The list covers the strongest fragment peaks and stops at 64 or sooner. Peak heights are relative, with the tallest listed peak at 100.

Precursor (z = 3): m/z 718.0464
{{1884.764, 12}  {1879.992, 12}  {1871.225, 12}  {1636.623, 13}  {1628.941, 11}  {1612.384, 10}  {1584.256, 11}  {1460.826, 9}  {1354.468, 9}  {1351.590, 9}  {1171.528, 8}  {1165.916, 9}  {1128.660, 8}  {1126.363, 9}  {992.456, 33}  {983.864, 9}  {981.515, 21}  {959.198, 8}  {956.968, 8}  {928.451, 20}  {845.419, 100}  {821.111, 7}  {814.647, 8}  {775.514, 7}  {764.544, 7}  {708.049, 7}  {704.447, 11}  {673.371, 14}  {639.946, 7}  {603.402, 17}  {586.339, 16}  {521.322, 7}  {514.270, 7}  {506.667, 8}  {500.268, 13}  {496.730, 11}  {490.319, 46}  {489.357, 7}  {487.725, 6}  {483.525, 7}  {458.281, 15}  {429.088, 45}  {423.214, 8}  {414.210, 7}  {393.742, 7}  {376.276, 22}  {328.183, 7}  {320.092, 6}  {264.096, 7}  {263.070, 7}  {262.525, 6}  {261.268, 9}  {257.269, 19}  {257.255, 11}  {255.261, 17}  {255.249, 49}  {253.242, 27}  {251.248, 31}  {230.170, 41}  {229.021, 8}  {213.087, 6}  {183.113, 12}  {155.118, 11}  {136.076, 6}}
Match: (tmt)-IDQSGDM(ox)VEVETLNK(tmt)
Assignment confidence: confident
Modifications: a TMT 6/10/11-plex tag on the N-terminus, oxidation on M7 and a TMT 6/10/11-plex tag on K15
Calculated monoisotopic mass: 2151.1135 Da
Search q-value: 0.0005
Neutral mass: 2151.117 Da
Marked peaks: b6 845.419, y2 490.319, whole tag 230.170, b7 992.456, y1 376.276, b7-64 928.451, y3 603.402, b3 586.339, b2 458.281, b4 673.371, y4 704.447, int. GDM(ox) 320.092

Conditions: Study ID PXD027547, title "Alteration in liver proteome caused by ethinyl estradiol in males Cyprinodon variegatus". This one is from Cyprinodon variegatus. The sample: run type: fraction series; material: liver; sex: male; TMT mix: 5 ethinyl estradiol 100 ng/L pools and 5 solvent control (DMSO) pools; time: 7 days exposure. Proteins were digested with trypsin. Acquisition instrument: LTQ Orbitrap Elite.